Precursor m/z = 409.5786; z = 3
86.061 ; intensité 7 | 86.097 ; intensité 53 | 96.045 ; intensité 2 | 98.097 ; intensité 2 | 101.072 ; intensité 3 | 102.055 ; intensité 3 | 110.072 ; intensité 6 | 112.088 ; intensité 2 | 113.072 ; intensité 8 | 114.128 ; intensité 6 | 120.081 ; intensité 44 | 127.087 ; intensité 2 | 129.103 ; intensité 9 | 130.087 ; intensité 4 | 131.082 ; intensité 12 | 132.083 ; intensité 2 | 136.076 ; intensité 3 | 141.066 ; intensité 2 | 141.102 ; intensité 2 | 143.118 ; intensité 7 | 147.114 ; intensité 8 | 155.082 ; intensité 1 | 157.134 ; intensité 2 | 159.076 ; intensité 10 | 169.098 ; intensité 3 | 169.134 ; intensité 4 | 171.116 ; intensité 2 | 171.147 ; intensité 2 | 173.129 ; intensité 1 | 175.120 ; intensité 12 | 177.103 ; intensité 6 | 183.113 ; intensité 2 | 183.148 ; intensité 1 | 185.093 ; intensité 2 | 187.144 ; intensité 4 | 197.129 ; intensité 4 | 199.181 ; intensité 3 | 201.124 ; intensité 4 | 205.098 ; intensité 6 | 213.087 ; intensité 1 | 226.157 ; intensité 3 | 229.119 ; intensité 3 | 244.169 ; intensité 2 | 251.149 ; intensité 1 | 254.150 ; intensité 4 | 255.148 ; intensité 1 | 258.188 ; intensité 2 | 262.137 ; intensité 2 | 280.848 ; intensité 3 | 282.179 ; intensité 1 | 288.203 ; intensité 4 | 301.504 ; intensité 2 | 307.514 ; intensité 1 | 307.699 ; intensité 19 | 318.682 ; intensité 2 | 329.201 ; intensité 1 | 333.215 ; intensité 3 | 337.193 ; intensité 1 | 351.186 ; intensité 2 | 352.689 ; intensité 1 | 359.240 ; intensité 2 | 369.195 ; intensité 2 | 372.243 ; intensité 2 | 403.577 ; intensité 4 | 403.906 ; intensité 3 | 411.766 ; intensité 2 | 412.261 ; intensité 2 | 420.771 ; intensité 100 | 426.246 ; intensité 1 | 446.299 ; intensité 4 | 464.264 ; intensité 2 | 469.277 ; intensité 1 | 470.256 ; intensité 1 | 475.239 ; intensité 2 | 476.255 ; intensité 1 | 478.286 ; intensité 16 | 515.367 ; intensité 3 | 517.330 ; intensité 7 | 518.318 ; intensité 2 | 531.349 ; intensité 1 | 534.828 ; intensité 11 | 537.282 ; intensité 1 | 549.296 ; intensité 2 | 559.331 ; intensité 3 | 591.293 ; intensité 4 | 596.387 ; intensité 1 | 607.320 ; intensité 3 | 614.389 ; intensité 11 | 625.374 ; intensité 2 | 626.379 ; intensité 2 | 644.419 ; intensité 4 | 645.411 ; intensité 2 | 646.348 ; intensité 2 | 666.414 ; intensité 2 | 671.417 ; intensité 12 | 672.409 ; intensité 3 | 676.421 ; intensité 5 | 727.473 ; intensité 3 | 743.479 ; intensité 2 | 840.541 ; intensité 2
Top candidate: GTLDPVEK[+28.0313]ALR
Confidence: 0.90
Chemical formula: C54H95N15O17 | Matched intensity: 50% | Bond coverage: 9 of 10 | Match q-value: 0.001 | Protein's organism: Homo sapiens | Measured neutral mass: 1225.714 Da
Interpreted peaks: L/I immonium 86.097; E immonium 102.055; R-NH3 immonium 112.088; a2 131.082; b2-H2O 141.066; b2 159.076; int PV-CO 169.134; y1 175.120; int DP-CO 185.093; int PV 197.129; int LD-CO 201.124; int DP 213.087; int LD 229.119; a3 244.169; b3-H2O 254.150; y4 2+ 258.188; y2 288.203; y3 359.240; y6 2+ 372.243; p-H2O 3+ 403.577; p-NH3 3+ 403.906; y7-H2O 2+ 411.766; y7-NH3 2+ 412.261; y7 2+ 420.771; y8-H2O 2+ 469.277; b9 2+ 470.256; y8 2+ 478.286; y4 515.367; y9 2+ 534.828; y5 644.419; y6 743.479; y7 840.541

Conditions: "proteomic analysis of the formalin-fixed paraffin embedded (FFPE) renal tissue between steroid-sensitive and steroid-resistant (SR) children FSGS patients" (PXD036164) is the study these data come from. This one is from Homo sapiens. Sample conditions: material: kidney biopsy, formalin-fixed paraffin-embedded; clinical group: focal segmental glomerulosclerosis (children). Digest: trypsin. MS2 spectra: HCD, acquired on Q Exactive HF.